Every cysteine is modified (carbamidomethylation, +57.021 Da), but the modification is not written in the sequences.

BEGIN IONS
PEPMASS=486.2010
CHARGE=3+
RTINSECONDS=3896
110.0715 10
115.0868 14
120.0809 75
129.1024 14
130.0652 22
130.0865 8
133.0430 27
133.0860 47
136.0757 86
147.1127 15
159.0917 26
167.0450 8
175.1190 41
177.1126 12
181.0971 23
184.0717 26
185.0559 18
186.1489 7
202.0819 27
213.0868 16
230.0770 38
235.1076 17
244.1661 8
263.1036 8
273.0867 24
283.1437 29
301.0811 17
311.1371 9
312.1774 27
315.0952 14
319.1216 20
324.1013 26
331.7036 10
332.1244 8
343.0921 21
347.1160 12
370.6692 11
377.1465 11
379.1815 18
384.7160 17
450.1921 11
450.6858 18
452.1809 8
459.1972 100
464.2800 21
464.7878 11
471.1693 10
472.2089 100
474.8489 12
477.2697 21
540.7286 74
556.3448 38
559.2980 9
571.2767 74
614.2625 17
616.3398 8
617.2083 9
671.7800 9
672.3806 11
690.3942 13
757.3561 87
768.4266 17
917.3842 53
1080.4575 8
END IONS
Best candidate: NDFYCWVCHR
P(correct): 0.99
Elemental formula: C64H85N19O17S2
Theoretical neutral mass: 1455.5812 Da
Intensity explained: 67%
Protein match: MYND-type zinc finger-containing chromatin reader ZMYND8 (ZMYND8, Q9ULU4)
Residues: 87-96
Organism: Homo sapiens
Observed mass: 1455.581 Da
Order taken from the database: none
What each peak is:
| m/z | ion |
|---|---|
| 459.1972 | y6^2 |
| 472.2089 | y3 |
| 757.3561 | y5 |
| 136.0757 | imm. Y |
| 120.0809 | imm. F |
| 571.2767 | y4 |
| 540.7286 | y7^2 |
| 917.3842 | y6 |
| 175.1190 | y1 |
| 230.0770 | b2 |
| 283.1437 | int FY-CO |
| 133.0430 | imm. C(cam) |
| 202.0819 | a2 |
| 312.1774 | y2 |
| 159.0917 | imm. W |
| 324.1013 | int YC |
| 319.1216 | int CW-CO |
| 450.6858 | y6-NH3^2 |
| 379.1815 | y5^2 |
| 235.1076 | int DF-CO |
| 614.2625 | y8^2 |
| 347.1160 | int CW |
| 377.1465 | b3 |
| 370.6692 | y5-NH3^2 |
| 110.0715 | imm. H |
| 471.1693 | int FYC |
| 671.7800 | y9^2 |
| 311.1371 | int FY |
| 263.1036 | int DF |
| 1080.4575 | y7 |

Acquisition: The biological source of the sample is Homo sapiens. The sample: strain: U2OS; treatment: hydroxyurea; time: 2 h; extract: His10-SUMO-2 conjugate purification (denaturing). Proteolysis was carried out with trypsin. Fragmentation method: HCD.